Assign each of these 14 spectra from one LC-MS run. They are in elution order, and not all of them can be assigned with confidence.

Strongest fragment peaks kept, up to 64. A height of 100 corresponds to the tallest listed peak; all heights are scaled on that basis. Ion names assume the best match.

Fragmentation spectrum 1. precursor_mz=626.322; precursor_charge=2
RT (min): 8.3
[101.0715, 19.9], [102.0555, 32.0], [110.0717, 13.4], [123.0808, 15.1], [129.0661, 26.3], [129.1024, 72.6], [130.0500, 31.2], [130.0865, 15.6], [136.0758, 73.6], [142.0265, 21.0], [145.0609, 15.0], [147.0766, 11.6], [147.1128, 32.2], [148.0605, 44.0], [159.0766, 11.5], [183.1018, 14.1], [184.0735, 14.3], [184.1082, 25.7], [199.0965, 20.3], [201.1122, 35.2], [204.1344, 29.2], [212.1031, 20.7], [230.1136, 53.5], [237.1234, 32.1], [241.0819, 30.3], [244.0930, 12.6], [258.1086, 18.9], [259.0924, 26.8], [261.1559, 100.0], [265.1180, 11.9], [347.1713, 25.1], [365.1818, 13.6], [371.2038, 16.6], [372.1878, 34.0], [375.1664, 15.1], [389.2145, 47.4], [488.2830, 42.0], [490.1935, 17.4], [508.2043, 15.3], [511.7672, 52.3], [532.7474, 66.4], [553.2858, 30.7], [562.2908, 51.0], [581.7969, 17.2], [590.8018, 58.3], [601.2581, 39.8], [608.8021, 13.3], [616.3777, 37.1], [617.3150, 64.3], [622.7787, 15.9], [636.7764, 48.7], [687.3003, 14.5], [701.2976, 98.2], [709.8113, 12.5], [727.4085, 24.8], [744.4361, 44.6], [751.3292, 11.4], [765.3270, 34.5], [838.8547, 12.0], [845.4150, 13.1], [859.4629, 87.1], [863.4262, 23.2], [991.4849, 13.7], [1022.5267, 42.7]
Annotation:
261.16 → y3
859.46 → y8
136.08 → immonium Y
129.10 → y1-H2O
617.32 → prec-H2O^2+
590.80 → y11^2+
230.11 → b3
511.77 → y9^2+
562.29 → y10^2+
389.21 → y4
744.44 → y7
1022.53 → y9
488.28 → y5
616.38 → y6
372.19 → y4-NH3
147.11 → y1
237.12 → int. TY-CO
553.29 → y10-H2O^2+
204.13 → y2
129.07 → b2
727.41 → y7-NH3
863.43 → b8
212.10 → b3-H2O
101.07 → a2
490.19 → b5-H2O
581.80 → y11-H2O^2+
371.20 → y4-H2O
130.09 → y1-NH3
508.20 → b5
375.17 → b4-H2O
991.48 → b9
845.42 → b8-H2O
244.09 → int. DQ
265.12 → int. TY
159.08 → int. GT
Shortlist:
1. AGTYDQKVQGGK	99%

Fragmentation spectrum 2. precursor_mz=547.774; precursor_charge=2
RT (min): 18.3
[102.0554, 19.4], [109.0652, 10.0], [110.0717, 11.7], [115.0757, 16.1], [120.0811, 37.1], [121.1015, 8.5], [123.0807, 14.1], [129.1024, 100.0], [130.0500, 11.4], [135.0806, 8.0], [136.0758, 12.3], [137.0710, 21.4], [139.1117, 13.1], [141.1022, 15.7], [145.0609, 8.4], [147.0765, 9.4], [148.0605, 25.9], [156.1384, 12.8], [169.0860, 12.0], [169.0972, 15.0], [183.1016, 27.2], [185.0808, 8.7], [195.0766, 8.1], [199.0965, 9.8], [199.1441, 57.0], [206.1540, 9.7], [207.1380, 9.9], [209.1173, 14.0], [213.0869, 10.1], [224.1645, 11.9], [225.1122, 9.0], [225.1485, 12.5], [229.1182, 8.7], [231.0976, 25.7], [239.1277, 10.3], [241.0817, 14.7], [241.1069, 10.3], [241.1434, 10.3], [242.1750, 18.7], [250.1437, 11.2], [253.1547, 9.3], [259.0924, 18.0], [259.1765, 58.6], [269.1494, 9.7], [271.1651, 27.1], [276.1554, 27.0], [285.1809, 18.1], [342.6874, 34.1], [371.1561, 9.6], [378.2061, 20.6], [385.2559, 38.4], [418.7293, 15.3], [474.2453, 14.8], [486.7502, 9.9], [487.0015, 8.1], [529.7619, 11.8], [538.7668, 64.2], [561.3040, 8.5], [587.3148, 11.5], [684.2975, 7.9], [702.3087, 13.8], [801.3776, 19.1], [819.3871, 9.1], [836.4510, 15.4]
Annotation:
538.77 → prec-H2O^2+
120.08 → immonium F
276.16 → y2
148.06 → y1
231.10 → a2
102.06 → a1
801.38 → b7-H2O
259.09 → b2
836.45 → y7
418.73 → y7^2+
474.25 → b8^2+
241.08 → b2-H2O
702.31 → b6-H2O
130.05 → y1-H2O
819.39 → b7
Shortlist:
1. EEFDKAVKE	90%

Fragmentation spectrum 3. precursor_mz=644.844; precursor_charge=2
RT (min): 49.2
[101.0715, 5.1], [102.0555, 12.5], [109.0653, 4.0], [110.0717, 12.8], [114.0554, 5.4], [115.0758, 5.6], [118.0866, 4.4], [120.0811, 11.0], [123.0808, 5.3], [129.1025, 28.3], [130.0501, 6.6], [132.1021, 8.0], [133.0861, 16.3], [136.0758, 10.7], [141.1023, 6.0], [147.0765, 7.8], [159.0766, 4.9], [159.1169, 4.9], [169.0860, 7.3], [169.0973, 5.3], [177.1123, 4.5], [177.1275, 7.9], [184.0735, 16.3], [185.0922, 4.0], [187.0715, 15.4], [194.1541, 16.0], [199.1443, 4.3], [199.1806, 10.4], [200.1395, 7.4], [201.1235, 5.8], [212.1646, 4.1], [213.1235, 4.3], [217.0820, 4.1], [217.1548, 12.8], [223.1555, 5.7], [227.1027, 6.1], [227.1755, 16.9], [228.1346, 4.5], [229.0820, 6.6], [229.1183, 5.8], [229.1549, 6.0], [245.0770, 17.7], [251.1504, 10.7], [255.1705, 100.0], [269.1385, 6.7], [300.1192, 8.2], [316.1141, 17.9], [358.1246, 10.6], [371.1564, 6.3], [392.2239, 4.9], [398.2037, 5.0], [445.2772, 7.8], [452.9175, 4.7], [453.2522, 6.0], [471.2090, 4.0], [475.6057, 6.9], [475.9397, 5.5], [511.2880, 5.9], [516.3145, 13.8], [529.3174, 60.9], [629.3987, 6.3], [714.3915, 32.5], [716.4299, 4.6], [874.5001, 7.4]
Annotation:
316.11 → b3
187.07 → b2
516.31 → y5
102.06 → immonium E
132.10 → y1
445.28 → y4
874.50 → y9
629.40 → y6
101.07 → immonium Q
159.08 → a2
716.43 → y7
Shortlist:
1. ADEVSASLAKQGL	90%

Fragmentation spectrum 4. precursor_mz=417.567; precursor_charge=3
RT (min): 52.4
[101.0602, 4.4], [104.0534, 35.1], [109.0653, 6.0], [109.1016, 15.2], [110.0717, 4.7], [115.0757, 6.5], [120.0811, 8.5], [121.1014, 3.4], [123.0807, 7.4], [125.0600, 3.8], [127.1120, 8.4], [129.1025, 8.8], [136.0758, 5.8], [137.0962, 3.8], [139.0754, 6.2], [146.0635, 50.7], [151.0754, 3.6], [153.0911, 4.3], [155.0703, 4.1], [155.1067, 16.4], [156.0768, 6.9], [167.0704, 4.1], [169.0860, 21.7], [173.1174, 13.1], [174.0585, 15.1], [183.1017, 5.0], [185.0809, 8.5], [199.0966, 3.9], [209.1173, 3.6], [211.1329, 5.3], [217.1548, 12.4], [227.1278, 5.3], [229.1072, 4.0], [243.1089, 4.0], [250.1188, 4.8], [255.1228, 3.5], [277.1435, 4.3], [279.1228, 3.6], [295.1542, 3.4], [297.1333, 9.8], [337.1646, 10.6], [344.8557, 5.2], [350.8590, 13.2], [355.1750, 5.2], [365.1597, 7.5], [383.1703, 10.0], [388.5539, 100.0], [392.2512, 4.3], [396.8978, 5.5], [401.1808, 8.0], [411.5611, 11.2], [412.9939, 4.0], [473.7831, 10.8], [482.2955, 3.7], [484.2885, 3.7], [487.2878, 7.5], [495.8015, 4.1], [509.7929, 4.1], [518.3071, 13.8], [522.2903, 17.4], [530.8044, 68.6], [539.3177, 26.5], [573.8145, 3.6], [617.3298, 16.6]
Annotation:
530.80 → y8-NH3^2+
146.06 → a1
104.05 → immonium M
539.32 → y8^2+
174.06 → b1
411.56 → prec-H2O^3+
473.78 → y7-NH3^2+
136.08 → immonium Y
392.25 → y6-NH3^2+
482.30 → y7^2+
Shortlist:
1. [Acetyl]-MNYLRRRLS	70%

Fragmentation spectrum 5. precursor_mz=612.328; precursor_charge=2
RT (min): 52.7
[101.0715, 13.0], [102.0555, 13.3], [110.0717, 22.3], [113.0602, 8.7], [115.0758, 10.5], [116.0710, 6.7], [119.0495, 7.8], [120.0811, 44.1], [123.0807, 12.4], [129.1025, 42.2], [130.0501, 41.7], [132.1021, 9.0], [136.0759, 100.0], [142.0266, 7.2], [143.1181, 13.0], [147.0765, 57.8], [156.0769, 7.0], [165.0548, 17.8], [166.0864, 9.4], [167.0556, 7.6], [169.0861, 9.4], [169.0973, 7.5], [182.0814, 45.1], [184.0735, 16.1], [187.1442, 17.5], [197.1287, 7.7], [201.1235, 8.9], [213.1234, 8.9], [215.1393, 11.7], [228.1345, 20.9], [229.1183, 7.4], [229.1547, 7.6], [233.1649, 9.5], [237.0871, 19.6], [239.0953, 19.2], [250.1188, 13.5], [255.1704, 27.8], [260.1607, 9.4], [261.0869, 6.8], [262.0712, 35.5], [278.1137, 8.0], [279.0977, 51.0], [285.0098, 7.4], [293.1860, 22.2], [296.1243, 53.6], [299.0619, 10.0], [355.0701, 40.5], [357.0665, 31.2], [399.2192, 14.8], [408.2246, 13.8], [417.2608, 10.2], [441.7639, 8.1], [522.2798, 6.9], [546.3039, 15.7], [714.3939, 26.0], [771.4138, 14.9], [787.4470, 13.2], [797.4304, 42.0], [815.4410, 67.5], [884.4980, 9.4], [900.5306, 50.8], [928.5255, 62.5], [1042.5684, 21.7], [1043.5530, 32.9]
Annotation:
136.08 → immonium Y
815.44 → b7
928.53 → b8
296.12 → y2
279.10 → y2-NH3
900.53 → a8
182.08 → y1
120.08 → immonium F
797.43 → b7-H2O
714.39 → b6
1042.57 → b9
228.13 → int. IN
187.14 → int. TI-CO
546.30 → b4
399.22 → b7-H2O^2+
408.22 → b7^2+
102.06 → immonium E
787.45 → a7
215.14 → int. TI
417.26 → b3
233.16 → a2
278.11 → y2-H2O
197.13 → int. TI-H2O
169.10 → int. PA
Shortlist:
1. LFREPATINY	99%

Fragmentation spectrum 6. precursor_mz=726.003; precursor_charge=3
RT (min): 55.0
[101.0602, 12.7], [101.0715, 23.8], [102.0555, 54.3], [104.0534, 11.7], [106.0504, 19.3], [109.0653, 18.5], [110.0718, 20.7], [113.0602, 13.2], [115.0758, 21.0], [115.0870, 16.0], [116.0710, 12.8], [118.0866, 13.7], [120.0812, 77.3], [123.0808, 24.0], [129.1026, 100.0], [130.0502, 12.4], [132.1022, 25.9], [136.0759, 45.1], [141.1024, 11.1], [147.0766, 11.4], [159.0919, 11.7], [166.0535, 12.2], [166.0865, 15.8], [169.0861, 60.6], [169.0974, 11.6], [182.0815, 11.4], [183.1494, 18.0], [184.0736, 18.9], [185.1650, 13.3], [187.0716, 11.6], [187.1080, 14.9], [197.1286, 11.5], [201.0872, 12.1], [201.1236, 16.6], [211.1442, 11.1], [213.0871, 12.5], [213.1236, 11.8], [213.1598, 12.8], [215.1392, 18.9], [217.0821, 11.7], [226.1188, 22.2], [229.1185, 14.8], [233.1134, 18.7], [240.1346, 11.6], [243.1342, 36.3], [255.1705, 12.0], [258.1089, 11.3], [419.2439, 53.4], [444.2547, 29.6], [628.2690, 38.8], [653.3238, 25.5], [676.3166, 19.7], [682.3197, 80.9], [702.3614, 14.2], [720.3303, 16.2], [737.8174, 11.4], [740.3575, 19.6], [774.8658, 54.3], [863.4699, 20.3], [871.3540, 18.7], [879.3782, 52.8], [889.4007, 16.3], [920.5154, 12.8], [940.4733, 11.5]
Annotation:
120.08 → immonium F
102.06 → immonium E
774.87 → y14^2+
419.24 → y3
879.38 → b17^2+
628.27 → b6
653.32 → y11^2+
871.35 → b9
889.40 → y17^2+
720.33 → prec-NH3^3+
702.36 → y6
104.05 → immonium M
737.82 → b14^2+
Shortlist:
1. [Acetyl]-AERGGDGGEGERFNPGELRM	90%

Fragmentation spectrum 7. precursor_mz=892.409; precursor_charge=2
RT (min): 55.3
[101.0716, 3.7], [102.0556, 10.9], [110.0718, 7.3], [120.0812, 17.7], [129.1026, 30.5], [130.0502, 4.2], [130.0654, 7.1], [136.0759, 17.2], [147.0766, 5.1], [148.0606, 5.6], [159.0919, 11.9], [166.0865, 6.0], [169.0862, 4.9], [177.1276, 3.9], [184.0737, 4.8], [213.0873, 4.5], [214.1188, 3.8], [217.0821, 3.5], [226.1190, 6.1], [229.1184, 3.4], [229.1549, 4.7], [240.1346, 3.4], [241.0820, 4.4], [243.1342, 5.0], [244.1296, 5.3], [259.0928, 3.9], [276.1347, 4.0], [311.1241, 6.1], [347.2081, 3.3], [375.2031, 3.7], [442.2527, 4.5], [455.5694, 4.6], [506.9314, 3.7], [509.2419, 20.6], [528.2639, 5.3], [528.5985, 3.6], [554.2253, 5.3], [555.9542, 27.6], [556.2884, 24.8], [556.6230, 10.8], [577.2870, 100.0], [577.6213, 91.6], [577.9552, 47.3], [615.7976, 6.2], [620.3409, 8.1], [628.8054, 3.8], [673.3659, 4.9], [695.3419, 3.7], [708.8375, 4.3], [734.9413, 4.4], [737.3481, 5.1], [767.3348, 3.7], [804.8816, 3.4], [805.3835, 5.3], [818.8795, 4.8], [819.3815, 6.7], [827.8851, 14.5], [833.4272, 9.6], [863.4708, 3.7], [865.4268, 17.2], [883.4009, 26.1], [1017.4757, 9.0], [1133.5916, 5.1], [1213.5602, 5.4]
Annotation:
883.40 → prec-H2O^2+
509.24 → b8^2+
120.08 → immonium F
136.08 → immonium Y
827.89 → y13^2+
159.09 → immonium W
102.06 → a1
1017.48 → b8
819.38 → b13^2+ isotope
615.80 → b10^2+
311.12 → y2
148.06 → y1
1213.56 → b10-NH3
554.23 → y4
737.35 → b12^2+
818.88 → b13^2+
442.25 → b3
708.84 → b11^2+
130.05 → y1-H2O
767.33 → y6
Shortlist:
1. ERRPFSEDVNWGYE	99%

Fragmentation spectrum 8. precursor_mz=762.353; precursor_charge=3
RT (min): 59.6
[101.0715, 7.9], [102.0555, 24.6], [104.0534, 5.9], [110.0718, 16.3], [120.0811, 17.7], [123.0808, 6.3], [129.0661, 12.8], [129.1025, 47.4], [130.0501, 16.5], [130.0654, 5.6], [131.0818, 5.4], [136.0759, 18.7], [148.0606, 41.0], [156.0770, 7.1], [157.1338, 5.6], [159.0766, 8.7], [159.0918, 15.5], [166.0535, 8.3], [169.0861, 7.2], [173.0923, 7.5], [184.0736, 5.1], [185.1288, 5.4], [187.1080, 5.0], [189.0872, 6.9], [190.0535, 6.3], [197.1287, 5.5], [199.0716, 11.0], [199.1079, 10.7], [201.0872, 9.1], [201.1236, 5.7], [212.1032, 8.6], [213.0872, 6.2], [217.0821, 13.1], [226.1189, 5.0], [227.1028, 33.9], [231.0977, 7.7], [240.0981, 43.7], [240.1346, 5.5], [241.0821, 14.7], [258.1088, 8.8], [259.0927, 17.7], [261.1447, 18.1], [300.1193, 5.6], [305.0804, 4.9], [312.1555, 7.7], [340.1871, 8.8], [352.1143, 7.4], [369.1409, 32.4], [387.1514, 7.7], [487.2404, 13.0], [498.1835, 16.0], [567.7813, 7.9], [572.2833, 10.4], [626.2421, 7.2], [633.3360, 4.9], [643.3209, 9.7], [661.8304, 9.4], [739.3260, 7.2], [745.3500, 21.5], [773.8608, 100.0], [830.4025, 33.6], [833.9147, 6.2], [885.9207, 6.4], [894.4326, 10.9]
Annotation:
773.86 → y13^2+
240.10 → b2
830.40 → y14^2+
369.14 → b3
102.06 → immonium E
745.35 → y12^2+
120.08 → immonium F
498.18 → b4
894.43 → y15^2+
212.10 → a2
567.78 → y9^2+
101.07 → immonium Q
231.10 → y2
387.15 → int. QEE
352.11 → b3-NH3
739.33 → b6
626.24 → b5
885.92 → y15-NH3^2+
213.09 → y2-H2O
633.34 → y5
Shortlist:
1. [Gln->pyro-Glu]-QQEEQLGPEESREEVRFPD	99%

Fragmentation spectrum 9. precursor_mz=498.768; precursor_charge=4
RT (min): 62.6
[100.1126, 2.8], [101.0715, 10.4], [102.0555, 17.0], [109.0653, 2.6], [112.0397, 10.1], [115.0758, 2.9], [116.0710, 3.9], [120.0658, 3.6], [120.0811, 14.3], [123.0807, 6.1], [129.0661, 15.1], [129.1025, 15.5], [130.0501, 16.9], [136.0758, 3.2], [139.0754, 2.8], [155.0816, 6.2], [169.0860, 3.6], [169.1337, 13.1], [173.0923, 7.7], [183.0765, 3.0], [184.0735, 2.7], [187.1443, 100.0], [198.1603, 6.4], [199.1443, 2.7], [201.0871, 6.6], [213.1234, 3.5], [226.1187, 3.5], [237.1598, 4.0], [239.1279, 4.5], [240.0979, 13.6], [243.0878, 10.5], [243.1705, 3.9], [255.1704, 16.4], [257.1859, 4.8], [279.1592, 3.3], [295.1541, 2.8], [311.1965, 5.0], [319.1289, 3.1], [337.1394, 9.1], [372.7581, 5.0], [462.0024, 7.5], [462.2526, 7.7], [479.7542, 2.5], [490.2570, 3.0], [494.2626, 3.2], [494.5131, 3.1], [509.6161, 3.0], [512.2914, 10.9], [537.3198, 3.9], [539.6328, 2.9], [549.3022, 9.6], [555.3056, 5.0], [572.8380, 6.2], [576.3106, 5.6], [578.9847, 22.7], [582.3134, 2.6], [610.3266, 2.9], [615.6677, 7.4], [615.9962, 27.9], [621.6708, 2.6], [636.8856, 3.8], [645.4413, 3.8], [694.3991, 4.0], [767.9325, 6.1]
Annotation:
578.98 → y15^3+
102.06 → a1
130.05 → b1
120.08 → immonium F
240.10 → b2-H2O
512.29 → y13^3+
101.07 → immonium Q
572.84 → y10^2+
767.93 → y13^2+
555.31 → y14^3+
372.76 → y6^2+
694.40 → y12^2+
537.32 → y9^2+
116.07 → y2-NH3^2+
645.44 → y5
636.89 → y11^2+
120.07 → y1
494.26 → prec-H2O^4+
494.51 → prec-NH3^4+
621.67 → y16^3+
Shortlist:
1. [Acetyl]-SQAEFDKAAEEVKRLKT	99%

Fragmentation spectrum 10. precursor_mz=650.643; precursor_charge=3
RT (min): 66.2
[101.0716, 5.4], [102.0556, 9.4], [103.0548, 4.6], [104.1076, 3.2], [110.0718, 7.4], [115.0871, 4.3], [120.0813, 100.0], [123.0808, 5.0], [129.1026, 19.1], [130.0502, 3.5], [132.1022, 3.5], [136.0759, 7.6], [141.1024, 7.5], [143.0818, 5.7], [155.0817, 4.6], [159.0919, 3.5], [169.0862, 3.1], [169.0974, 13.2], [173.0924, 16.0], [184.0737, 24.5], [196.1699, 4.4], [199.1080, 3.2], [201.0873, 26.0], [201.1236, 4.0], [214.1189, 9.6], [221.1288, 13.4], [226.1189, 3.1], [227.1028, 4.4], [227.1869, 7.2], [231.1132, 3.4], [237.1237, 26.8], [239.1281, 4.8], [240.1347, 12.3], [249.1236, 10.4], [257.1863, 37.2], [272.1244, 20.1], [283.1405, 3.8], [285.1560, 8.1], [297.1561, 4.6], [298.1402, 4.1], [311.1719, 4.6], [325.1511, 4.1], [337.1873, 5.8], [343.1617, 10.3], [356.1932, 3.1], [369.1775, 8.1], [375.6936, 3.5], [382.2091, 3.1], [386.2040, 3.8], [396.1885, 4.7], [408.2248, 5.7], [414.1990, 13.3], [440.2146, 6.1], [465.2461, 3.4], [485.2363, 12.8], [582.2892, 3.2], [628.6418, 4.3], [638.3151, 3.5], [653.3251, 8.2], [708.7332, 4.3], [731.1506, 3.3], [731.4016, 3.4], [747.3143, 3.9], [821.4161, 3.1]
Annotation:
120.08 → immonium F
237.12 → y2
201.09 → b2
272.12 → b3
173.09 → a2
221.13 → int. FT-CO
414.20 → b5
169.10 → int. AP
485.24 → b6
240.13 → int. AAP
249.12 → int. FT
343.16 → b4
214.12 → int. AAA
102.06 → immonium E
653.33 → b8
285.16 → int. AAAA
141.10 → int. AP-CO
337.19 → int. APAP
408.22 → int. PAPAA
143.08 → int. AA
101.07 → immonium Q
396.19 → b5-H2O
311.17 → int. AAAP
155.08 → int. GP
297.16 → int. PAAG
115.09 → int. AA-CO
325.15 → b4-H2O
386.20 → a5
283.14 → int. PGQ
231.11 → int. FT-H2O
465.25 → int. PAPAAG
582.29 → b7
226.12 → int. AGP
821.42 → b10
Shortlist:
1. AEAAAAPAPAAGPGQM[Oxidation]SFTFA	85%

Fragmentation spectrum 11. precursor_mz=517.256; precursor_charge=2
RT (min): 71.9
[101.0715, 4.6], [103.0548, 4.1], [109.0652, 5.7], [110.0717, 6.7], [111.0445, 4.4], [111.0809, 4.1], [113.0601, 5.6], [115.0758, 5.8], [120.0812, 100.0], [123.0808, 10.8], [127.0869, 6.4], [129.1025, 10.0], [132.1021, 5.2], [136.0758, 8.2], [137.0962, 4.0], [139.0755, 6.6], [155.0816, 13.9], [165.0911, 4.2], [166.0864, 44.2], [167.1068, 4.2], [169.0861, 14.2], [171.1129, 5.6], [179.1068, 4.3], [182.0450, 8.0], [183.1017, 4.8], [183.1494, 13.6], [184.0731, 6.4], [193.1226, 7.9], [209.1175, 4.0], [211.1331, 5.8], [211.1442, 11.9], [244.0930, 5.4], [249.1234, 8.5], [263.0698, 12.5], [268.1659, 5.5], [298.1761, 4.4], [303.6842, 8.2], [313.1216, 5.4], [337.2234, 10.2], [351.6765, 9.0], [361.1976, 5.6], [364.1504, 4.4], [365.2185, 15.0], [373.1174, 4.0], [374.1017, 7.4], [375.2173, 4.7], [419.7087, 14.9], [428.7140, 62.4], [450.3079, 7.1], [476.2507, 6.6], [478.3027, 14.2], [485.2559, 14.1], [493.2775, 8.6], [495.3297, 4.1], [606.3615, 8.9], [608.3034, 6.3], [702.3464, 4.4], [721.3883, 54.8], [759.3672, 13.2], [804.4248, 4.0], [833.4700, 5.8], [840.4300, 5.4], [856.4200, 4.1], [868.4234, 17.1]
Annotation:
120.08 → immonium F
721.39 → b7
166.09 → y1
868.42 → b8
365.22 → b4
478.30 → b5
485.26 → prec-CH4SO^2+
155.08 → int. PG
183.15 → a2
759.37 → y7-CH4SO
263.07 → int. DM[Oxidation]
211.14 → b2
337.22 → a4
606.36 → b6
493.28 → int. PGPLQ
249.12 → y2-CH4SO
450.31 → a5
127.09 → int. PG-CO
608.30 → int. PGPLQD
268.17 → b3
840.43 → a8
313.12 → y2
244.09 → int. QD
101.07 → immonium Q
702.35 → y6-CH4SO
364.15 → y3-CH4SO
856.42 → y8-CH4SO
804.42 → b8-CH4SO
Shortlist:
1. LPGPLQDM[Oxidation]F	98%

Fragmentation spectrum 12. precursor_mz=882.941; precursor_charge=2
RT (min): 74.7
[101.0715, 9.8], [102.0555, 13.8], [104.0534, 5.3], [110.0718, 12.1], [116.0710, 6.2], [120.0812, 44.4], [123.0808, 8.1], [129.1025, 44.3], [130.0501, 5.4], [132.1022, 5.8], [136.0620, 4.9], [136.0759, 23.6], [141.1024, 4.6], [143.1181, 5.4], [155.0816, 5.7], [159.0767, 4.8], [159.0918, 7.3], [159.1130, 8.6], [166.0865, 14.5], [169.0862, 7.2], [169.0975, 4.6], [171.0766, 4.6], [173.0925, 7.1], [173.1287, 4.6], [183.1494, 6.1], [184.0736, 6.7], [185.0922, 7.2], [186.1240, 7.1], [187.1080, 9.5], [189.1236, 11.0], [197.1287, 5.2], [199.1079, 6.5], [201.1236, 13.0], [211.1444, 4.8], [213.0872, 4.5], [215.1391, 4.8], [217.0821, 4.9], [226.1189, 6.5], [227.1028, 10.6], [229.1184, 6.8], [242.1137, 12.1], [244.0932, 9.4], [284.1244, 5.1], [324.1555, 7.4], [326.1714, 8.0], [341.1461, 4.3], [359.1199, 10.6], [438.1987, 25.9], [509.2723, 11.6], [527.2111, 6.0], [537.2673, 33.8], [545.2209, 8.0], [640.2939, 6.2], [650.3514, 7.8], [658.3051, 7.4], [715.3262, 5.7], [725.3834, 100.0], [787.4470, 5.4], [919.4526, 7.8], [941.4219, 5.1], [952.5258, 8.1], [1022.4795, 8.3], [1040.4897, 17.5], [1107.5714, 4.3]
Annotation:
725.38 → y7
537.27 → int. PPENV
438.20 → int. PPEN
1040.49 → b10
102.06 → immonium E
189.12 → y2
359.12 → int. DQD
101.07 → immonium Q
187.11 → b2
159.11 → a2
1022.48 → b10-H2O
545.22 → b5
326.17 → int. PEV
650.35 → int. PPENVL
324.16 → int. PPE
658.31 → b6
640.29 → b6-H2O
527.21 → b5-H2O
715.33 → b7
284.12 → b3-H2O
941.42 → b9
169.10 → b2-H2O
1107.57 → y11
341.15 → int. PEN
Shortlist:
1. SVDQDLGPEVPPENVLG	90%

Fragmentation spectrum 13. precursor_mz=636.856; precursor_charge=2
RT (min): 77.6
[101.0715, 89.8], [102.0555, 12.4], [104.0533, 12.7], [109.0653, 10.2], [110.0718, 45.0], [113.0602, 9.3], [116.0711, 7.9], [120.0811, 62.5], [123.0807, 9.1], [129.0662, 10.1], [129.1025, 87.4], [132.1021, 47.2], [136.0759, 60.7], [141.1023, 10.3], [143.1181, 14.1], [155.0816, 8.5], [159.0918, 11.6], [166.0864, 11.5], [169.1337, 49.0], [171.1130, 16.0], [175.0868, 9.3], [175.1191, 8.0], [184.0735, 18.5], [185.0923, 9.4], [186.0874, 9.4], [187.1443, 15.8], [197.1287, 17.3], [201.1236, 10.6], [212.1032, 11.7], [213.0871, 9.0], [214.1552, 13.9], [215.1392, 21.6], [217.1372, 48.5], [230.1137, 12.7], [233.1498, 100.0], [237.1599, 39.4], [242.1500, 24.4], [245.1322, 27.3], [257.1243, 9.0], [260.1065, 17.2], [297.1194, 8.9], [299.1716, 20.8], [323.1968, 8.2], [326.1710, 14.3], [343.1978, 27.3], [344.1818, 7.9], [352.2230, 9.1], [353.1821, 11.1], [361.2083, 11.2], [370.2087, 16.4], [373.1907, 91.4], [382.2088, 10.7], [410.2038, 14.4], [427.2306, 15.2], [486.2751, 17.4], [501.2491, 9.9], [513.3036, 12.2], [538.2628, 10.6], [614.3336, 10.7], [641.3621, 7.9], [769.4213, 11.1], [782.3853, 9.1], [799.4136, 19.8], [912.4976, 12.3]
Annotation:
233.15 → y2
373.19 → b3
101.07 → immonium Q
217.14 → a2
132.10 → y1
245.13 → b2
343.20 → y3-H2O
215.14 → y2-H2O
299.17 → int. QGL
799.41 → b7
486.28 → b4
370.21 → int. QIQ
427.23 → int. IQQG
104.05 → immonium M
912.50 → b8
513.30 → y5-H2O
361.21 → y3
769.42 → y7-H2O
614.33 → b5
501.25 → int. MQIQ
782.39 → b7-NH3
344.18 → y3-NH3
641.36 → y6-H2O
Shortlist:
1. LMQIQQGLQTL	99%

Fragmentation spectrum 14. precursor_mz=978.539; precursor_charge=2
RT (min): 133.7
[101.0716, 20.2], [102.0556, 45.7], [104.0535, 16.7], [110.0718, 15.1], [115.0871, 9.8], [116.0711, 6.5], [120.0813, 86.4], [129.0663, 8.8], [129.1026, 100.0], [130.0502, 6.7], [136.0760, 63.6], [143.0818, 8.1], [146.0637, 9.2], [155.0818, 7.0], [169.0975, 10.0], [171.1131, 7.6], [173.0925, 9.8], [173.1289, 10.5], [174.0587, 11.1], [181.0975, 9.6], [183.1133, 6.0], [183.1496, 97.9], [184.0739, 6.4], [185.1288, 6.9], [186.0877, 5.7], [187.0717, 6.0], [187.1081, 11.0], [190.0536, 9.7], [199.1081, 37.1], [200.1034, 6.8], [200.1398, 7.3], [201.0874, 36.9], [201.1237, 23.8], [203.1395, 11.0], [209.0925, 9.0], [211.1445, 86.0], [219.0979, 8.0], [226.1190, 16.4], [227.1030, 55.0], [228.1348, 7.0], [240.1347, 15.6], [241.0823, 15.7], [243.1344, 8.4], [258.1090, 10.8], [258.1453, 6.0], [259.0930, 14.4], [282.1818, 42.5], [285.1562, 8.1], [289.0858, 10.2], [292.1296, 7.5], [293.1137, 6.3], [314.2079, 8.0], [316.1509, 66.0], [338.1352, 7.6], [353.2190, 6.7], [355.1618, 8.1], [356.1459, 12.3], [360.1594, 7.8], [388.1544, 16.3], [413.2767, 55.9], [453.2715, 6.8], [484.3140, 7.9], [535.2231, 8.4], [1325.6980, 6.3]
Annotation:
120.08 → immonium F
413.28 → y4
102.06 → immonium E
201.12 → b2
203.14 → y2
173.13 → a2
314.21 → b3
484.31 → y5
185.13 → y2-H2O
1325.70 → b13
183.11 → b2-H2O
Shortlist:
1. SLLSNPTAGLLEEFAPIAL	90%

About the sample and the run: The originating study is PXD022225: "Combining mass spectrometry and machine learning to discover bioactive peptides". The sample comes from Mus musculus. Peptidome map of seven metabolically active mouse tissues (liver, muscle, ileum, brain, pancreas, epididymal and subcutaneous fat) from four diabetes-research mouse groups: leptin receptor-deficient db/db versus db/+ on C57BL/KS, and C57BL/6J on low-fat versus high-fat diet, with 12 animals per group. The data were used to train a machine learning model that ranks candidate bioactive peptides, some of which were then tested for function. Conditions of this sample: material: brain; strain: C57BL/KS; genotype: Lepr db/+; health: lean control; time: age 15 weeks. Protease treatment was omitted before the peptides were measured. The experiment used HCD for fragmentation.